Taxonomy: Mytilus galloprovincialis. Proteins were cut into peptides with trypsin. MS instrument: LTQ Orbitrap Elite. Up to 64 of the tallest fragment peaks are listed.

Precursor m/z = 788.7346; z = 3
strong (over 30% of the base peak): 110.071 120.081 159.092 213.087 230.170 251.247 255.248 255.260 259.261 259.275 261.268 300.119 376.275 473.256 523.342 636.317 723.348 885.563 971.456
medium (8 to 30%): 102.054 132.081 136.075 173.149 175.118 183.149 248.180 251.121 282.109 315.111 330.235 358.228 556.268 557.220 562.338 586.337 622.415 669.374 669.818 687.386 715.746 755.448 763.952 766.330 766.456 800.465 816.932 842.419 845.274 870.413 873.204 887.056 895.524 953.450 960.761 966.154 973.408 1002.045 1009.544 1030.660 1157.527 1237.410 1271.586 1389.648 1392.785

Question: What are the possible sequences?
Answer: (+229.16)-QYDSFTWTPDQSGVFK(+229.16) (very high)

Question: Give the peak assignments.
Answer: 376.275 is y1; 523.342 is y2; 622.415 is y3; 766.456 is y5; 1009.544 is y7; 358.228 is b1; 636.317 is b3; 723.348 is b4; 870.413 is b5; 971.456 is b6; 1157.527 is b7; 953.450 is b6-H2O; 330.235 is a1; 842.419 is a5; 120.081 is imm. F; 136.075 is imm. Y; 159.092 is imm. W; 230.170 is cleaved tag

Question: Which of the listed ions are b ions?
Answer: b1, b3, b4, b5, b6 and b7.

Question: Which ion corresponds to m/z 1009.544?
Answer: You are looking at y7 at m/z 1009.544, which corresponds to the last 7 residues (DQSGVFK), charge 1+.